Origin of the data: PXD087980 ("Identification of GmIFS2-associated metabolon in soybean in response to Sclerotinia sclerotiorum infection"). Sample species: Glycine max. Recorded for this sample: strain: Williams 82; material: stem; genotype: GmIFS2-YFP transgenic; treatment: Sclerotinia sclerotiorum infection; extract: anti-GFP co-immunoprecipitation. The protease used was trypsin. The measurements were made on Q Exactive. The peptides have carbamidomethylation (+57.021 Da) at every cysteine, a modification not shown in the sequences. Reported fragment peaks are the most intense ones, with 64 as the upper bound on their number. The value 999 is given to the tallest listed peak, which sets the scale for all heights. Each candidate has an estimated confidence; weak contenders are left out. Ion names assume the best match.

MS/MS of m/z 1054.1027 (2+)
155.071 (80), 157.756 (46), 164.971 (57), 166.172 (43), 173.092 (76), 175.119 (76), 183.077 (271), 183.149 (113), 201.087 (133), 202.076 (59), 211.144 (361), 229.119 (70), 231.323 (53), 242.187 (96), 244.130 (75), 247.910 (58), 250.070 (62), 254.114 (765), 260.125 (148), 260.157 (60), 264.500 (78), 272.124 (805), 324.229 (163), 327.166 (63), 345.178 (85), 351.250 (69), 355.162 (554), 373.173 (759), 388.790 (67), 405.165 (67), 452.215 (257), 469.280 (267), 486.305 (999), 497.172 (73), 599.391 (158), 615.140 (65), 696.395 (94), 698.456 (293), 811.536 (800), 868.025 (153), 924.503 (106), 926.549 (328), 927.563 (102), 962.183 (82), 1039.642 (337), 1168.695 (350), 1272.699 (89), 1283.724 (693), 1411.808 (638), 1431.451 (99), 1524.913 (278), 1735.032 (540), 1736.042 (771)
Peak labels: [(175.12, "y1"), (486.31, "y4"), (599.39, "y5"), (698.46, "y6"), (811.54, "y7"), (1039.64, "y9"), (1168.70, "y10"), (1283.72, "y11"), (1411.81, "y12"), (1524.91, "y13"), (1735.03, "y15"), (868.03, "y15²⁺"), (201.09, "b2"), (272.12, "b3"), (373.17, "b4"), (696.40, "b7"), (469.28, "y4-NH3"), (183.08, "b2-H2O"), (254.11, "b3-H2O"), (355.16, "b4-H2O"), (452.22, "b5-H2O"), (173.09, "a2"), (244.13, "a3"), (345.18, "a4"), (183.15, "internal-PL-CO"), (211.14, "internal-PL"), (229.12, "internal-LD"), (242.19, "internal-LK"), (260.13, "internal-SAT"), (324.23, "internal-PLL"), (1736.04, "y15 M+1")]
Interpretation: [Acetyl]-ASATPLLKDELDIVIPTIR
Match confidence: 0.99
Modified residues: acetylation on the N-terminus; Calculated monoisotopic mass: 2106.1936 Da; Explained intensity: 86%; Precursor neutral mass: 2106.191 Da; Order not fixed by the main ion series: A1-S2, P5-L6, L11-D12, P16-I18